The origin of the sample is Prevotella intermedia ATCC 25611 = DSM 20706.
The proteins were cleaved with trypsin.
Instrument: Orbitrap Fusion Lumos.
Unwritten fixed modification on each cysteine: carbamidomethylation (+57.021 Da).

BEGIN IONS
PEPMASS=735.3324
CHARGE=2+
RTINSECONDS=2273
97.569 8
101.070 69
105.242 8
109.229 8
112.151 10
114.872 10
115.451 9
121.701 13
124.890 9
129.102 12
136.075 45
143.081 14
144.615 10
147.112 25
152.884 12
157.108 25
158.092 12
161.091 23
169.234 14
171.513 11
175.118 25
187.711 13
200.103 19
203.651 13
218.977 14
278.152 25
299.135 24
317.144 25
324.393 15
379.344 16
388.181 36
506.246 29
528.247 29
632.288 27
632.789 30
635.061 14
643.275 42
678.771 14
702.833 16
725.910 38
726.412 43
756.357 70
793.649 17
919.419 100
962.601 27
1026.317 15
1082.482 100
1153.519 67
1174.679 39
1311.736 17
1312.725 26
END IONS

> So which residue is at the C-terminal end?
It is lysine (K).

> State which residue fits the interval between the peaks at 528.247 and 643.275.
Gap of 115.028 observed, consistent with residue mass 115.027 for aspartate (D).

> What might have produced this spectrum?
1. TSQAYYIDSYMK: confident

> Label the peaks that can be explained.
101.070 (imm Q) | 129.102 (y1-18) | 136.075 (imm Y) | 147.112 (y1) | 161.091 (a2) | 200.103 (int. QA) | 278.152 (y2) | 299.135 (b3-18) | 317.144 (b3) | 388.181 (b4) | 528.247 (y4) | 632.288 (y10-18^2) | 632.789 (y10-18^2 iso1) | 643.275 (y5) | 756.357 (y6) | 919.419 (y7) | 1082.482 (y8) | 1153.519 (y9)
Likely also present: RHPDYSVVLLLR, charge 2, m/z 734.42; its peaks: 175.118 (y1) | 506.246 (b4) | 962.601 (y8) | 1174.679 (y10) | 1311.736 (y11)